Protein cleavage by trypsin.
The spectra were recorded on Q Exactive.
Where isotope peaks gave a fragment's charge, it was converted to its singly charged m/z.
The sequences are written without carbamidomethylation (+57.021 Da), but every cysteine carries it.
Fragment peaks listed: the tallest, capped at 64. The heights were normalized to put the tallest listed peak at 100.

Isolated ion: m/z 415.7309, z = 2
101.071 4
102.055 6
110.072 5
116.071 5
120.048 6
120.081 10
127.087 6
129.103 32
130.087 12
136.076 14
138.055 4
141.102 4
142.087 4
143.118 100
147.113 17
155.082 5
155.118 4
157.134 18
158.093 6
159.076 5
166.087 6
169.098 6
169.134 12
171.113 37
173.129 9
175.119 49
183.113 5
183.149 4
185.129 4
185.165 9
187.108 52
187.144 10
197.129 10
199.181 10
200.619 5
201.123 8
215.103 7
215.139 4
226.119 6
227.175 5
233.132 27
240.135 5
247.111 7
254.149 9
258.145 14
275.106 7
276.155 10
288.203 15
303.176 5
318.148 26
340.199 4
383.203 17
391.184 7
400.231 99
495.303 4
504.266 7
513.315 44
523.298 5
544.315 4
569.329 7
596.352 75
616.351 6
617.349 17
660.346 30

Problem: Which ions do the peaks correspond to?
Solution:
  175.119 y1+ +R
  303.176 y3+ +GA
  400.231 y4+ +P
  200.619 y4++
  513.315 y5+ +L
  660.346 y6+ +M(+15.99)
  171.113 b2+ +AV
  318.148 b3+ +M(+15.99)
  158.093 y1-NH3+
  383.203 y4-NH3+
  596.352 y6-CH4SO+
  254.149 b3-CH4SO+
  143.118 a2+
  127.087 int(PG-CO)
  155.082 int(PG)
  226.119 int(PGA)
  247.111 int(VM(+15.99))

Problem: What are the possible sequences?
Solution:
1) AVM(+15.99)LPGAR (confidence 0.99)

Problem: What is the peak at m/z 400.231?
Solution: What appears at m/z 400.231 is y4+, namely the last 4 residues (PGAR), charge 1+.

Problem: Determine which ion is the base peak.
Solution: The ion a2+ gives the peak at m/z 143.118; it corresponds to the first 2 residues (AV), charge 1+, minus CO.

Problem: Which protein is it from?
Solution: 5'-3' exoribonuclease 2 (XRN2, Q9H0D6), residues 768 to 775.